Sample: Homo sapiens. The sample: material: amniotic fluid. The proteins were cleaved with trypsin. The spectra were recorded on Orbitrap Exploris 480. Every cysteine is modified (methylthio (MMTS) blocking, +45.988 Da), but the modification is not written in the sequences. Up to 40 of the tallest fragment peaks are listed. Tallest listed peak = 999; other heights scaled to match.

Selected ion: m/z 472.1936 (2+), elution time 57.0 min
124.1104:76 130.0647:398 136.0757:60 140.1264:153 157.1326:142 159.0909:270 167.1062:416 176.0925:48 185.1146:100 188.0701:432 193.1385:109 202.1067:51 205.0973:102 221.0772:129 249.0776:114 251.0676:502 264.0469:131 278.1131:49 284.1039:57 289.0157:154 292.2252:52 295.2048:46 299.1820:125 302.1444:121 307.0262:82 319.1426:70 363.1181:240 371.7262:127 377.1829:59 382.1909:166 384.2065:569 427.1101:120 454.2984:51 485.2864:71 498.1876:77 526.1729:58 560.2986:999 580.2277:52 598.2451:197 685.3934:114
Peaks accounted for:
m/z 205.0973: y1
m/z 319.1426: y2
m/z 249.0776: b2
m/z 363.1181: b3
m/z 526.1729: b4
m/z 221.0772: a2
m/z 498.1876: a4
m/z 136.0757: imm. Y
m/z 159.0909: imm. W
Assignment: VCNYVNW [0.60]; something unlisted [0.40]
Measured neutral mass: 942.373 Da